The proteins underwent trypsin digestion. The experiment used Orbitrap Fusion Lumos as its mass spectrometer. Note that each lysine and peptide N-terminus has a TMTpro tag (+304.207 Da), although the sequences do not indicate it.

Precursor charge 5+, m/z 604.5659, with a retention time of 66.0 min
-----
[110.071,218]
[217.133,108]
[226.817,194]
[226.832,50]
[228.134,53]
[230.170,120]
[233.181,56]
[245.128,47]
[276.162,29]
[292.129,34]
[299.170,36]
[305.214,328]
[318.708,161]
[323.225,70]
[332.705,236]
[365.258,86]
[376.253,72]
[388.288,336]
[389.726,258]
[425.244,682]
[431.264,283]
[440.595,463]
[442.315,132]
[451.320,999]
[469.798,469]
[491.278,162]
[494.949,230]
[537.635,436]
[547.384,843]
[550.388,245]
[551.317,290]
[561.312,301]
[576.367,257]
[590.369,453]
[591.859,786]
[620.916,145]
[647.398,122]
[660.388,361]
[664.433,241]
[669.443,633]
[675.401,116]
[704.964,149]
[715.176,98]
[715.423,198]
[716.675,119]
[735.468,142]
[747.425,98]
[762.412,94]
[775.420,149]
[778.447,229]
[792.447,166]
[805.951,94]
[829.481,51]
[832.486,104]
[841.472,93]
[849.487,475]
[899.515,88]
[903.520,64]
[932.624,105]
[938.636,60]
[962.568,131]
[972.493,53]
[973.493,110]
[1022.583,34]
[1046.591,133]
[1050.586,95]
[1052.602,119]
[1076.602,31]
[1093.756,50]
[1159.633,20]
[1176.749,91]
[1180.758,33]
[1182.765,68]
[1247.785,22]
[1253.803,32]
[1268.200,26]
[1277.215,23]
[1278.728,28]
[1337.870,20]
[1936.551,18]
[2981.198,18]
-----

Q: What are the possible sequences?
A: {"SNKPFHYQAPFPLKK": 0.99}

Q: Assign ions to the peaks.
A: y1 = 451.320, y2++ = 442.315, y4 = 1093.756, y4++ = 547.384, y4+++ = 365.258, y5++ = 620.916, y6 = 1337.870, y6++ = 669.443, y7++ = 704.964, b3++ = 469.798, b5++ = 591.859, b6++ = 660.388, b6+++ = 440.595, b7+++ = 494.949, b8++ = 805.951, b8+++ = 537.635, b9++ = 841.472, b9+++ = 561.312, internal-PF-CO = 217.133, internal-PF = 245.128, internal-YQ = 292.129, imm. H = 110.071, cleaved tag = 305.214
Probable second peptide in the scan: M(ox)VINALNANVK/3 at m/z 604.36, with y2 = 550.388, b2 = 551.317, y3 = 664.433, y4 = 735.468, b4 = 778.447, b5 = 849.487, b6 = 962.568, b7 = 1076.602